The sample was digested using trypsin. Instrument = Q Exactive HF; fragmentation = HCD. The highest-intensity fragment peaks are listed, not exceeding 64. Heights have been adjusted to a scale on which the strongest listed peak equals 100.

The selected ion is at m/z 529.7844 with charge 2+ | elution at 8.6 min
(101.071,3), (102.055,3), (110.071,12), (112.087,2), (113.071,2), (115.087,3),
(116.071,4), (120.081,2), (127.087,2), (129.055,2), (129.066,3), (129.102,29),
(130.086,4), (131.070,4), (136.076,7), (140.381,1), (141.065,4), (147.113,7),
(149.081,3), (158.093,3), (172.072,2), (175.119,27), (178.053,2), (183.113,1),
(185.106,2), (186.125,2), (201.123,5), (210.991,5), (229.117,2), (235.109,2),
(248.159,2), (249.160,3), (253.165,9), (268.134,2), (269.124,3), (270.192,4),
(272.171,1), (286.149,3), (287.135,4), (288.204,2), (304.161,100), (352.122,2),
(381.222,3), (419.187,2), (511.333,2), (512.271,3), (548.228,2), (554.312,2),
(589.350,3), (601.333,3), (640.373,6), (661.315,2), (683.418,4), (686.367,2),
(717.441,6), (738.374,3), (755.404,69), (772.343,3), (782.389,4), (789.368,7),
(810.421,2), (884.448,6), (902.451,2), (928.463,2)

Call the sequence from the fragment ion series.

The precursor appears at m/z 529.7844 with charge 2+; its neutral mass is 1057.554 Da.

y ions, from the C-terminus, starting at water plus a proton (19.018):
y1 175.119: +156.101 = R
y2 304.161: +129.042 = E
y3 419.187: +115.026 = D
y4 548.228: +129.041 = E
y5 661.315: +113.087 = L/I
y6 789.368: +128.053 = Q
Mass difference, last y ion to MH+: 269.19 = a gap that fits L/I + R (order open)

b series (read from the N-terminus; start 1.007, a proton):
b2 270.192: +269.185 = a gap that fits L/I + R (order open)
b4 511.333: +241.141 = a gap that fits L/I + Q (order open)
b5 640.373: +129.040 = E
b6 755.404: +115.031 = D
b7 884.448: +129.044 = E
The gap from the last b ion to the whole peptide (MH+, less water) is 156.10, which corresponds to R

Result: <269.185>QLEDER, incomplete where a mass is shown. L = Leu or Ile.

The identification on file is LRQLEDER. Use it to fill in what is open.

269.185 = LR (calculated 269.185)
Peptide mass: 1057.552 Da (calculated).

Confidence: near certain
Annotated peaks:
Q immonium 101.071
E immonium 102.055
R-NH3 immonium 112.087
y1-NH3 158.093
y1 175.119
b2-NH3 253.165
b2 270.192
y2-H2O 286.149
y2-NH3 287.135
y2 304.161
b3-NH3 381.222
y3 419.187
b4 511.333
y4 548.228
b5 640.373
y5 661.315
b6-NH3 738.374
b6 755.404
y6-NH3 772.343
y6 789.368
b7 884.448